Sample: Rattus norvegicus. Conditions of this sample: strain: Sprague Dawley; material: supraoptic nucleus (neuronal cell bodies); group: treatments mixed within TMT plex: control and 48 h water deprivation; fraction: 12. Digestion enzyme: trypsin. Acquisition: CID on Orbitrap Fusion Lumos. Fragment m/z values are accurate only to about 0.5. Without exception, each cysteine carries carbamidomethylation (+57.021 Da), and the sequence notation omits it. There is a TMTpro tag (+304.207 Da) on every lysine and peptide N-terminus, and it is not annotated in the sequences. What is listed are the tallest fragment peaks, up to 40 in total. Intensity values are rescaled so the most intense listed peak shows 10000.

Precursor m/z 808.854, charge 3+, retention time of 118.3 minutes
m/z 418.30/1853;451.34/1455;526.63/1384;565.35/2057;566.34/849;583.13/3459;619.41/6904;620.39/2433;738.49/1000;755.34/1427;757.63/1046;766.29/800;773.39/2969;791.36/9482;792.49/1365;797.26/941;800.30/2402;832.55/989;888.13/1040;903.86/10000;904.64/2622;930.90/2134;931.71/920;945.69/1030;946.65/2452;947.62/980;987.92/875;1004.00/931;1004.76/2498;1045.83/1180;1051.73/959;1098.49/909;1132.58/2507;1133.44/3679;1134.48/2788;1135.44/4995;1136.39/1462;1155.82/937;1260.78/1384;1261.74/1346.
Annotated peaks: 418.30 b1+, 451.34 y1+, 565.35 b2+, 566.34 b2+ iso1, 583.13 y5++, 619.41 y3+, 620.39 y3+ iso1, 797.26 y9++, 832.55 b5+, 903.86 b11++, 930.90 y12++, 945.69 b6+, 987.92 b13++, 1004.00 y13++, 1051.73 y4+, 1260.78 b9+, 1261.74 b9+ iso1
Suggested sequence: IFPGLILSDIKPAK, confident, 99%
Chemical formula: C97[13C]21H197N19[15N]6O27; Theoretical neutral mass: 2423.5337 Da; Intensity explained: 44%; Bond coverage: 8 of 13; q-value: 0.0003; Source protein: Adenylate cyclase type 1 (Adcy1, A0ABK0LB28); Position in protein: 483-496; Order not fixed by the main ion series: P3-L5, L7-D9, P12-A13